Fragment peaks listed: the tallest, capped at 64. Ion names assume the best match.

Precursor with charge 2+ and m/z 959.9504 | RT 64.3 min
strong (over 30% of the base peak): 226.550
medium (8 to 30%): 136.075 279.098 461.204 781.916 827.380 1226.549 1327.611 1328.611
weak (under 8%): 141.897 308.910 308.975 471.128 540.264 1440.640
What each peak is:
ion	m/z
b2	279.10
y12+i	1328.61
b4-H2O	461.20
y7	827.38
y12	1327.61
y11	1226.55
Imm-Y	136.08
y4	540.26
Top candidate: YDVTITGNDIATDYETK, strong
Theoretical neutral mass: 1917.8844 Da
Cleavages seen: 5 of 16
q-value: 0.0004
Neutral mass: 1917.886 Da
Residues the ladder does not order: Y1-D2, V3-I5, G7-I10, A11-D13, Y14-K17

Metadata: The sample material stems from Fomitopsis pinicola. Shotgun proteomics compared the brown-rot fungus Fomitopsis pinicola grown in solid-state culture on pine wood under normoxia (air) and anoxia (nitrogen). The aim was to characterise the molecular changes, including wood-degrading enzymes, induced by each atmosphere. Digestion: trypsin. Acquisition was done on Orbitrap Exploris 480.